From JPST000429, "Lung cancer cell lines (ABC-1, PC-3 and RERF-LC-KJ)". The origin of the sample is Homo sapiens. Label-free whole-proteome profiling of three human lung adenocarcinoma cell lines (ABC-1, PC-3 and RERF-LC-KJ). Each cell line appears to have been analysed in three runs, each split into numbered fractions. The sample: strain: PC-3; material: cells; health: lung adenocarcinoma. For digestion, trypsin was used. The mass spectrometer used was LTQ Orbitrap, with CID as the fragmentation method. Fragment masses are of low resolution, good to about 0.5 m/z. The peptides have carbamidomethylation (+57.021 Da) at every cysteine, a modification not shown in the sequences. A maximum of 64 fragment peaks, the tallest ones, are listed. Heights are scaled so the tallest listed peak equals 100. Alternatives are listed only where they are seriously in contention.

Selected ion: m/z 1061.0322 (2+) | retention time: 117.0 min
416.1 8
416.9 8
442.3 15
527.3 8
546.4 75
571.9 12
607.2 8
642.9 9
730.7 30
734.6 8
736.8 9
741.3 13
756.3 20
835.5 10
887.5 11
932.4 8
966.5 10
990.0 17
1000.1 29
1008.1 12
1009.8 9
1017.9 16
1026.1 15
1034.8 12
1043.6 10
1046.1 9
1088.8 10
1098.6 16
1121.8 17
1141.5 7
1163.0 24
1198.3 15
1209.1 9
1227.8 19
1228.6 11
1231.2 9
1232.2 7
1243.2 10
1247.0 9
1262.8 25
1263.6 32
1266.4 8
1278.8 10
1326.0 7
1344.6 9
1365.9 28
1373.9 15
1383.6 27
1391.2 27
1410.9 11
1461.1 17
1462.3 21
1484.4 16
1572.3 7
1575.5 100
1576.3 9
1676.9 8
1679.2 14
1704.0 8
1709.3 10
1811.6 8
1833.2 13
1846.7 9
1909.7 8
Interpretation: (carb)-GAGGEDLIMLDIYAIEELR
Conf.: 0.90
PTMs: carbamylation on the N-terminus
Chemical formula: C92H149N23O32S
Mass error: +1.8 ppm
Intensity explained: 22%
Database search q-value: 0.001
Source protein: Alanine--tRNA ligase, cytoplasmic (AARS1, P49588)
Protein positions: 456-474
Taxon: Homo sapiens
Measured neutral mass: 2120.050 Da
What each peak is:
- 1575.5: b15
- 546.4: y4
- 756.3: b8
- 1228.6: b12
- 887.5: b9
- 1676.9: a16